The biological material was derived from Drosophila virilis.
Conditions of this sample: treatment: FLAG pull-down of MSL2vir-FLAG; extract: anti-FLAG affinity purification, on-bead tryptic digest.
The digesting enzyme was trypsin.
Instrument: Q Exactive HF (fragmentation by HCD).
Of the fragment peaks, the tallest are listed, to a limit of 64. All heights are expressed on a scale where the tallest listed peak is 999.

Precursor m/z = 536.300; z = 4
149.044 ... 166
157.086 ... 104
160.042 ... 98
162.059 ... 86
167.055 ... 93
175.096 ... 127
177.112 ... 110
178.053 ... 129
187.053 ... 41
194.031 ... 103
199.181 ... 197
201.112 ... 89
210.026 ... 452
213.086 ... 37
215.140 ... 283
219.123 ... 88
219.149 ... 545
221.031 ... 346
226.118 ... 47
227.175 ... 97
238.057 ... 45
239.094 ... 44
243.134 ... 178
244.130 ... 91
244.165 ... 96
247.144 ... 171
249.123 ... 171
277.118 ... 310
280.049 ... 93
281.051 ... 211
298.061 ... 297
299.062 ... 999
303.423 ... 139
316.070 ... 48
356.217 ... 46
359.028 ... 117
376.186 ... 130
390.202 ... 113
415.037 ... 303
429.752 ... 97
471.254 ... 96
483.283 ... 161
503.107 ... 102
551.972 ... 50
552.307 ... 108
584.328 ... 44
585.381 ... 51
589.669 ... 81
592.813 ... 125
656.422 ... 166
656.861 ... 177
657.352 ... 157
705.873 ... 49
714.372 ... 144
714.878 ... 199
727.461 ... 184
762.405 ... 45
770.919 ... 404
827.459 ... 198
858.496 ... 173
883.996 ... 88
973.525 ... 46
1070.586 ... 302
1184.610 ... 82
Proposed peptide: VFEIILDKNPDMAAGRKPK
Confidence: secure
Chemical formula: C96H160N26O27S; Explained intensity: 37%; Residues whose order the peaks leave open: V1-F2, G15-K17, P18-K19
What each peak is:
m/z 244.17: y2
m/z 585.38: y5
m/z 656.42: y6
m/z 727.46: y7
m/z 858.50: y8
m/z 429.75: y8++
m/z 973.53: y9
m/z 1070.59: y10
m/z 1184.61: y11
m/z 592.81: y11++
m/z 656.86: y12++
m/z 714.37: y13++
m/z 770.92: y14++
m/z 827.46: y15++
m/z 551.97: y15+++
m/z 884.00: y16++
m/z 589.67: y16+++
m/z 247.14: b2
m/z 376.19: b3
m/z 762.41: y14-NH3++
m/z 219.15: a2
m/z 356.22: int EII
m/z 390.20: int FEI
m/z 471.25: int LDKN
m/z 714.88: y13++ isotope